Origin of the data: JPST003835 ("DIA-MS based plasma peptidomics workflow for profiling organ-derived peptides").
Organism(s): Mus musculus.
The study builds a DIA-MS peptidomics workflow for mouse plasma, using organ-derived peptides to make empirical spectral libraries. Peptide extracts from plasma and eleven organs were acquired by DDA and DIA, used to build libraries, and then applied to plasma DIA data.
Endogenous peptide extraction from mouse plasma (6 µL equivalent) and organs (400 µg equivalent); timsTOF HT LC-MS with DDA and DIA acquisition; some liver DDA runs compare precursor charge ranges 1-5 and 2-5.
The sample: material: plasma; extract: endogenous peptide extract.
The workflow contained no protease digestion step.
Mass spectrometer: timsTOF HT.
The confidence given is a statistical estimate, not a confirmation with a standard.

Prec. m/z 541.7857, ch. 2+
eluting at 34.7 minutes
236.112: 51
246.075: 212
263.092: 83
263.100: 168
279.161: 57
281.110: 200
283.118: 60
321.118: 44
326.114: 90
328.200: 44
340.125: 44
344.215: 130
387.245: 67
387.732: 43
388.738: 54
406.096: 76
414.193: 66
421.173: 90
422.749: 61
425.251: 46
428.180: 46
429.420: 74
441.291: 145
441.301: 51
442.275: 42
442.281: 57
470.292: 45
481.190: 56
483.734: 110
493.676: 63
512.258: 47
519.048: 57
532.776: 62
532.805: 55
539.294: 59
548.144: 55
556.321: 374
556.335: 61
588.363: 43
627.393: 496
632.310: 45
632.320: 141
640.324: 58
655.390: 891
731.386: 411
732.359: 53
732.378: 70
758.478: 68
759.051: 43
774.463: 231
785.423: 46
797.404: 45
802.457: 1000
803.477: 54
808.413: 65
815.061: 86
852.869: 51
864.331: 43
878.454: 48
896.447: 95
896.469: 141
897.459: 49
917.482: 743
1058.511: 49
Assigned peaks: 281.110 y2 +DF, 428.180 y3 +F, 797.404 y6 +RNV, 896.469 y7 +V, 442.275 b4, 556.321 b5 +N, 655.390 b6 +V, 328.200 b6^2, 802.457 b7 +F, 917.482 b8 +D, 263.100 y2-18, 878.454 y7-18, 425.251 b4-17, 539.294 b5-17, 785.423 b7-17, 627.393 a6, 774.463 a7, 532.776 prec-18^2
Peptide: SVVRNVFDF (99%)
Error: +1.1 ppm | Backbone bonds with an ion: 7 of 8 | Precursor neutral mass: 1081.557 Da